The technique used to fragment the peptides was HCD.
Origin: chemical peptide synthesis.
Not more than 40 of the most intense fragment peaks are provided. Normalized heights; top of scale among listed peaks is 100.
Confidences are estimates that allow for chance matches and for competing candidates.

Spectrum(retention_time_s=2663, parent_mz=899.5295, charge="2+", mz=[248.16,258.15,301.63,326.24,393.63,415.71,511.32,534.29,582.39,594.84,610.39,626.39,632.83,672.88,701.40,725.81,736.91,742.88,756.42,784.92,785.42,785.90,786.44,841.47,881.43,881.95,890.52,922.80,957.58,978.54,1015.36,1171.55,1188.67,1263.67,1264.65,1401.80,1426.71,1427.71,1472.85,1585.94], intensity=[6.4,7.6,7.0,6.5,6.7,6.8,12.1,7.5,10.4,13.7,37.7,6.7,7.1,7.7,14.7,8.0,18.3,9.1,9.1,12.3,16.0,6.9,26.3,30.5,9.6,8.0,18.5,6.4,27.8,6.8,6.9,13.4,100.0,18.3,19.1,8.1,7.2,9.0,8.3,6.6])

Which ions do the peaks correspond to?
y2 248.16 | b3 326.24 | b6 511.32 | a7 582.39 | y11^2+ 594.84 | b7 610.39 | y13^2+ 672.88 | y14^2+ 701.40 | y15^2+ 736.91 | y16^2+ 786.44 | y8 841.47 | prec-H2O^2+ 890.52 | b10 957.58 | y9 978.54 | y11 1188.67 | y14 1401.80 | y15 1472.85

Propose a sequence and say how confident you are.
{"LLVAGGVPLHPQSPLATK": 0.99}

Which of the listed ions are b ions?
b3, b6, b7 and b10.

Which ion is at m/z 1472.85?
The annotation at m/z 1472.85 is y15, which stands for the last 15 residues (AGGVPLHPQSPLATK), charge 1+.

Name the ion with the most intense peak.
What appears at m/z 1188.67 is y11, namely the last 11 residues (PLHPQSPLATK), charge 1+.

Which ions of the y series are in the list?
y2, y8, y9, y11, y13, y14, y15 and y16.